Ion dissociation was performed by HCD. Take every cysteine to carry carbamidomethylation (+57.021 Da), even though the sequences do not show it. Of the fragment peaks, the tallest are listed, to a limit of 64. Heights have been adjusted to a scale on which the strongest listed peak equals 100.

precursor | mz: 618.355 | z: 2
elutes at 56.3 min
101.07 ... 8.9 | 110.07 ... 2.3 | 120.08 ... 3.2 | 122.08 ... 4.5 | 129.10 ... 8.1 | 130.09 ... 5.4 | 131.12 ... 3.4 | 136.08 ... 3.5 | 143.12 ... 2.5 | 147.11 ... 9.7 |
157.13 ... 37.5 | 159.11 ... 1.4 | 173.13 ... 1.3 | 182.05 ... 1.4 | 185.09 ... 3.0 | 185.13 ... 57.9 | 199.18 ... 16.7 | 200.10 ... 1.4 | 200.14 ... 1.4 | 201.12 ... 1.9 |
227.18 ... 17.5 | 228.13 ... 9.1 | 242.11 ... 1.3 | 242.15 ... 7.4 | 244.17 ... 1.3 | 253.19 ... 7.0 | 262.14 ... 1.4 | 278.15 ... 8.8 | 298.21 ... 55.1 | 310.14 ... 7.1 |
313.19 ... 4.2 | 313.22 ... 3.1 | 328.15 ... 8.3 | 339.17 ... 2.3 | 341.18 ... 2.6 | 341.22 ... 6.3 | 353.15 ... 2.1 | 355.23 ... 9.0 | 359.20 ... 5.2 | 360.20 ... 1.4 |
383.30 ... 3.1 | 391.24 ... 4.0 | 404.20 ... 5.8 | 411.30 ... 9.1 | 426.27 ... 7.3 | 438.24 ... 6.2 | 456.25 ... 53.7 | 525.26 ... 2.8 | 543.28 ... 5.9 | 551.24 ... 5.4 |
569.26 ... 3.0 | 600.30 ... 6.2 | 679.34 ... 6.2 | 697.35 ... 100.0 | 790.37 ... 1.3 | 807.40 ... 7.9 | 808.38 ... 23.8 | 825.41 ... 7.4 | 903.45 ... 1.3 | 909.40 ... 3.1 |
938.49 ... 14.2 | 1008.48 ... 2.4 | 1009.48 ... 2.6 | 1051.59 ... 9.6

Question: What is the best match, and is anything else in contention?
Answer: AILLQPGSPPDK [firm, 99%]

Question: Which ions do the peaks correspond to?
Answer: [(101.07, "immonium Q"), (129.10, "y1-H2O"), (130.09, "y1-NH3"), (147.11, "y1"), (157.13, "a2"), (185.09, "int SP"), (185.13, "b2"), (199.18, "int IL-CO"), (227.18, "int IL"), (242.11, "int PGS"), (242.15, "int LQ"), (262.14, "y2"), (298.21, "b3"), (310.14, "int PPD"), (339.17, "int PGSP"), (341.18, "y3-H2O"), (355.23, "int LLQ"), (383.30, "a4"), (404.20, "y8-H2O 2+"), (411.30, "b4"), (438.24, "y4-H2O"), (456.25, "y4"), (525.26, "y5-H2O"), (543.28, "y5"), (551.24, "int PGSPPD"), (600.30, "y6"), (679.34, "y7-H2O"), (697.35, "y7"), (807.40, "y8-H2O"), (808.38, "y8-NH3"), (825.41, "y8"), (938.49, "y9")]

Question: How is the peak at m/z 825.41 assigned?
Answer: What appears at m/z 825.41 is y8, namely the last 8 residues (QPGSPPDK), charge 1+.

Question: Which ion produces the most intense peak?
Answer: The peak at m/z 697.35 is assigned to y7, which represents the last 7 residues (PGSPPDK), charge 1+.

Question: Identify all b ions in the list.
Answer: b2, b3 and b4.

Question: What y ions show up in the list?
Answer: y1, y2, y4, y5, y6, y7, y8 and y9.